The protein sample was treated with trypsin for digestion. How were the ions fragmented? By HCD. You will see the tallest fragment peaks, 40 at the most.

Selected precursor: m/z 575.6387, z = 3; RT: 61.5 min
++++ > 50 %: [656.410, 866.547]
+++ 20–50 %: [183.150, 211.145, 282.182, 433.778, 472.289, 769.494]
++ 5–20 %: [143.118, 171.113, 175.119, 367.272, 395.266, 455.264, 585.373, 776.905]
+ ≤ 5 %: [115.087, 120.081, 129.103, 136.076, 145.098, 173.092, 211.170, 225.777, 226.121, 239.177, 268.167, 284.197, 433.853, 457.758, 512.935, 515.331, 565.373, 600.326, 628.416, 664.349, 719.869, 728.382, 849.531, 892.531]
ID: ATPQQVADYTLNLLR with a sodium ion in place of a proton (+21.982 Da); the site is not settled (0.40)
Precursor neutral mass: 1723.894 Da
Peak identities: 136.076 = imm Y; 145.098 = a2; 173.092 = b2; 175.119 = y1; 515.331 = y4; 600.326 = y10^2; 628.416 = y5; 664.349 = y11^2; 719.869 = y12-17^2; 728.382 = y12^2; 776.905 = y13^2; 892.531 = y7